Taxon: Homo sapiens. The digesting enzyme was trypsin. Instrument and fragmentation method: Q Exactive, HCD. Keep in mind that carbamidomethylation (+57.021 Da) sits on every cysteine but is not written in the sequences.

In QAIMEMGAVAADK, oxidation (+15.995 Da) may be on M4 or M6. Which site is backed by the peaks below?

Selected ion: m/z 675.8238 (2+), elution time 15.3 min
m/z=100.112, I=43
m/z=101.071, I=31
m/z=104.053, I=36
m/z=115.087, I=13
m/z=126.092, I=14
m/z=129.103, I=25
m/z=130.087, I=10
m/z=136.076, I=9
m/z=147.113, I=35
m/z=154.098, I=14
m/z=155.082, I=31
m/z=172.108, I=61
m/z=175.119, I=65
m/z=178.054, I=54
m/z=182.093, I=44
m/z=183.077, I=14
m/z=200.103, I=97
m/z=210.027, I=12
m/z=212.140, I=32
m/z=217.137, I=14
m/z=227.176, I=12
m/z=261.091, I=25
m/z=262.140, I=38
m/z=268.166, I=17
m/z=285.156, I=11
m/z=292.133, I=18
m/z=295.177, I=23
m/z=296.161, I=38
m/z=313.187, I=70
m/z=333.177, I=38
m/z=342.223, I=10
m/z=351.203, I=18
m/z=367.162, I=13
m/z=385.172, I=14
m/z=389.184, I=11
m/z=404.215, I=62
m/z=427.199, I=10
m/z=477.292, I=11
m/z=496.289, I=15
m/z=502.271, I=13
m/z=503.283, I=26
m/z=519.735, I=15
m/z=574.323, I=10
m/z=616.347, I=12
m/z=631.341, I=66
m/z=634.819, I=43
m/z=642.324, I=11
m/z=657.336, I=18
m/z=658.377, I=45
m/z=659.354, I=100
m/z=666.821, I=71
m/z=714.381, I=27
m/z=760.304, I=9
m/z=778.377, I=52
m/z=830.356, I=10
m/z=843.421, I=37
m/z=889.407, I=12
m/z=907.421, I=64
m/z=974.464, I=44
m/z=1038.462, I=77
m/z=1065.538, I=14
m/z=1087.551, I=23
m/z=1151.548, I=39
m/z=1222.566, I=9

M6 bears the modification, and the peptide is QAIMEM(+15.99)GAVAADK. The ions y8 at 778.377 and y9 at 907.421 fit M6 and not M4.

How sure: 0.99
Peak identities:
147.113: y1
262.140: y2
333.177: y3
404.215: y4
503.283: y5
574.323: y6
631.341: y7
778.377: y8
907.421: y9
1038.462: y10
519.735: y10++
1151.548: y11
200.103: b2
313.187: b3
129.103: y1-H2O
130.087: y1-NH3
714.381: y8-CH4SO
843.421: y9-CH4SO
889.407: y9-H2O
974.464: y10-CH4SO
1087.551: y11-CH4SO
182.093: b2-H2O
183.077: b2-NH3
295.177: b3-H2O
296.161: b3-NH3
427.199: b4-NH3
760.304: b7-NH3
830.356: b8-H2O
101.071: a1
172.108: a2
666.821: precursor-H2O++
261.091: int(ME)
104.053: immonium M